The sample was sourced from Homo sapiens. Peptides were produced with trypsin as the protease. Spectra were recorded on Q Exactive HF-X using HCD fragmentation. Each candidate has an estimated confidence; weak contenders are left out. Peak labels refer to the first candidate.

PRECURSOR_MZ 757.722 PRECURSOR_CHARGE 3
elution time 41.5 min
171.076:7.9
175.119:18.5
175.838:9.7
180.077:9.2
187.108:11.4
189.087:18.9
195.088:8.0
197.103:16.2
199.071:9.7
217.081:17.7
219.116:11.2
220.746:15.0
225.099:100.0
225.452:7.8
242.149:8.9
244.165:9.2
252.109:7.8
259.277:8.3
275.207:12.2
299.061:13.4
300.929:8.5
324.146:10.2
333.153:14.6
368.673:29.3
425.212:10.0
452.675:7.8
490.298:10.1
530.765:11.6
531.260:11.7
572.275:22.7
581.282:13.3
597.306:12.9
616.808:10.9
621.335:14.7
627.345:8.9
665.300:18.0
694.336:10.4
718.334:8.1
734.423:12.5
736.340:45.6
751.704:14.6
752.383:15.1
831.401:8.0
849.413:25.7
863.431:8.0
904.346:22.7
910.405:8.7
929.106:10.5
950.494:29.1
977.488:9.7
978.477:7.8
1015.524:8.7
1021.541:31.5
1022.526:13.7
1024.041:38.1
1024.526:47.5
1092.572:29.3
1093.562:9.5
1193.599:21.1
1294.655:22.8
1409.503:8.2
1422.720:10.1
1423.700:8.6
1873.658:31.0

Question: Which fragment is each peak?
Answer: 275.207 (y2+ +KK), 490.298 (y4+ +SQ), 621.335 (y5+ +M), 734.423 (y6+ +L), 950.494 (y8+ +SE), 1021.541 (y9+ +A), 1092.572 (y10+ +A), 1193.599 (y11+ +T), 597.306 (y11++), 1294.655 (y12+ +T), 1422.720 (y13+ +Q), 1024.041 (y20++), 225.099 (b2+ +HS), 665.300 (b7+), 333.153 (b7++), 736.340 (b8+ +A), 368.673 (b8++), 849.413 (b9+ +L), 425.212 (b9++), 977.488 (b10+ +Q), 1015.524 (y20-NH3++), 324.146 (b7-H2O++), 718.334 (b8-H2O+), 831.401 (b9-H2O+), 530.765 (b11-H2O++), 531.260 (b11-NH3++), 581.282 (b12-H2O++), 616.808 (b13-H2O++), 197.103 (a2+), 751.704 (precursor-H2O+++), 189.087 (int(SE-CO)), 199.071 (int(SE-H2O)), 217.081 (int(SE)), 242.149 (int(LQ))

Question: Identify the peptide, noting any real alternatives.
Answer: HSPAGSQALQTTAASELMSQKK
How sure: 0.90

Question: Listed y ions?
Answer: y2, y4, y5, y6, y8, y9, y10, y11, y12, y13 and y20.

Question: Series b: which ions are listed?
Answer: b2, b7, b8, b9 and b10.